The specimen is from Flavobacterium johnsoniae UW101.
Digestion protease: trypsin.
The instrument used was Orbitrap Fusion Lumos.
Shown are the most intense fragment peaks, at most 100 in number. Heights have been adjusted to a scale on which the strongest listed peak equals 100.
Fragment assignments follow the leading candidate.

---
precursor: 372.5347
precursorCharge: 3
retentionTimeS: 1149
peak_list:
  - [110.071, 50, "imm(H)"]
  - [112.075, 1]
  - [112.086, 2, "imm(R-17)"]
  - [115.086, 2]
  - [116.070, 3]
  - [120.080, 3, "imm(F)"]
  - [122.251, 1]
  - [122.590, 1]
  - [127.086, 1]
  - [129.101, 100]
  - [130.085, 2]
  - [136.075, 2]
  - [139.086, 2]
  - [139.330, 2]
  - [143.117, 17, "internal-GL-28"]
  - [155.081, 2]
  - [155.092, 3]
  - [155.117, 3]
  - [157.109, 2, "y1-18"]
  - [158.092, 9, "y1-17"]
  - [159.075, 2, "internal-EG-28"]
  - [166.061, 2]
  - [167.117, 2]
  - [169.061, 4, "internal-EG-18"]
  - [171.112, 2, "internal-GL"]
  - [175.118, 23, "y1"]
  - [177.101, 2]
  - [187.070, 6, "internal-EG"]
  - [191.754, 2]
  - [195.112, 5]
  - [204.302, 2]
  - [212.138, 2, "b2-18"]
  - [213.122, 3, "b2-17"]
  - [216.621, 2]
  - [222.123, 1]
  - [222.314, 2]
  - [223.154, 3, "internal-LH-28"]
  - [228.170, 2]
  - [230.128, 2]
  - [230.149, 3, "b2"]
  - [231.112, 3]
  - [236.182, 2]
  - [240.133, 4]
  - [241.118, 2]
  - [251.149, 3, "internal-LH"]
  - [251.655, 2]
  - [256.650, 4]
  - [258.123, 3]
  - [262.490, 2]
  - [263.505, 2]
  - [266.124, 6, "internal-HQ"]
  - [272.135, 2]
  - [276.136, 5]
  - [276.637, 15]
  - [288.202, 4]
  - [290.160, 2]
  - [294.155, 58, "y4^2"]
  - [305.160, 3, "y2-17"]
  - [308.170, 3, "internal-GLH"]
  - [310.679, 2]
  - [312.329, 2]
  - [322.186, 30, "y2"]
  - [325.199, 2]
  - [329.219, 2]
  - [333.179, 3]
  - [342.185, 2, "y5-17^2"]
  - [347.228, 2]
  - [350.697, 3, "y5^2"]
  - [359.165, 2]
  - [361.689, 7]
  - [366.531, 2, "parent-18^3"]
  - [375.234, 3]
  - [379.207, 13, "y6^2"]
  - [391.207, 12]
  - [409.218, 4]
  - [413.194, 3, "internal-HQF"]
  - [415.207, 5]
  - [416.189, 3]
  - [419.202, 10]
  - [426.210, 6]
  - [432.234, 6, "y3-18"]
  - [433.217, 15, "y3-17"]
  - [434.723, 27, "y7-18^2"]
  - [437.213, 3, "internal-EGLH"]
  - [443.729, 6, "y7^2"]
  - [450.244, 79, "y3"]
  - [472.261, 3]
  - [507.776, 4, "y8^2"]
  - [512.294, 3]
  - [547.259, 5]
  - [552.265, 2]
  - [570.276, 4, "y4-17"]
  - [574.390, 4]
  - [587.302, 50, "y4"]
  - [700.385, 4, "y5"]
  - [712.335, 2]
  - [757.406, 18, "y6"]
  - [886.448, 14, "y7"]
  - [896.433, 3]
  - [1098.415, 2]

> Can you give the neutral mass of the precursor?
It comes to 1114.582 Da, via (m/z − 1.00728) × 3.

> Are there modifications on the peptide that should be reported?
No, nothing to report.

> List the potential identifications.
TKEGLHQFR, secure

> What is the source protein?
D-lactate dehydrogenase (Cytochrome) (Fjoh_4811, A5FAF2), residues 456 to 464.

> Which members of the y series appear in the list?
y1, y2, y3, y4, y5, y6, y7 and y8.

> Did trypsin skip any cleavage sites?
1, located after K2.

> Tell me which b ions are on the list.
b2.